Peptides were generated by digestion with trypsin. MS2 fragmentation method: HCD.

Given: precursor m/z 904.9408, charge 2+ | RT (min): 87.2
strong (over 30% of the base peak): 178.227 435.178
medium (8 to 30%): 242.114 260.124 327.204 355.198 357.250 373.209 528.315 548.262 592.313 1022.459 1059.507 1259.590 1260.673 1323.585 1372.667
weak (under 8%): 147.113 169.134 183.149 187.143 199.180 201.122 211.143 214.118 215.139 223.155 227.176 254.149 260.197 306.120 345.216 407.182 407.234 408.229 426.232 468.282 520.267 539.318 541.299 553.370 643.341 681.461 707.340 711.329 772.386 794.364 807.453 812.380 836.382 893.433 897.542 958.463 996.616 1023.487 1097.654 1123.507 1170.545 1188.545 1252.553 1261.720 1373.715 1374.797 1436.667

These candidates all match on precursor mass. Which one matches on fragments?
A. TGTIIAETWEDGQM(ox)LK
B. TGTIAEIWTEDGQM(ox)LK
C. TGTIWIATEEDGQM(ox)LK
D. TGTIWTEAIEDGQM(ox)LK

A, sequence TGTIIAETWEDGQM(ox)LK. Count the b and y ions that match: 13 for A, 10 for B, 9 for C and 9 for D.

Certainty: 99%
Peak labels:
  147.11 y1
  260.20 y2
  407.23 y3
  592.31 y5
  707.34 y6
  836.38 y7
  1022.46 y8
  1123.51 y9
  1252.55 y10
  1323.59 y11
  1436.67 y12
  260.12 b3
  373.21 b4
  528.32 y5-CH4SO
  643.34 y6-CH4SO
  772.39 y7-CH4SO
  958.46 y8-CH4SO
  1059.51 y9-CH4SO
  1188.55 y10-CH4SO
  1259.59 y11-CH4SO
  1372.67 y12-CH4SO
  242.11 b3-H2O
  355.20 b4-H2O
  468.28 b5-H2O
  539.32 b6-H2O
  345.22 a4